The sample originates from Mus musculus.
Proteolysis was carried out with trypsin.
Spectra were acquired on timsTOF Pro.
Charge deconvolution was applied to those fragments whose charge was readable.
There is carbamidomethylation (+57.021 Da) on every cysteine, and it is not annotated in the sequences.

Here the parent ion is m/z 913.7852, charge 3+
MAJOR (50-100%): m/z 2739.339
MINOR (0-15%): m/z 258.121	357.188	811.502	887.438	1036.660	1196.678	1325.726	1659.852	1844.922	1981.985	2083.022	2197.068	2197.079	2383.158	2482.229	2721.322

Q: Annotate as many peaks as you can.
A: 811.502 = y7, 1036.660 = y9, 1196.678 = y10, 1325.726 = y11, 887.438 = y15++, 1844.922 = y16, 1981.985 = y17, 2083.022 = y18, 2197.068 = y19, 2383.158 = y20, 2482.229 = y21, 258.121 = b2, 357.188 = b3, 2739.339 = precursor

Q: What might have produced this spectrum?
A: AWVWNTHADFADECPKPELLAIR (very strong)

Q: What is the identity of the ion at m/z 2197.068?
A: The peak at m/z 2197.068 comes from y19, that is, the last 19 residues (NTHADFADECPKPELLAIR), charge 1+.

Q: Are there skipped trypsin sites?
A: No missed sites.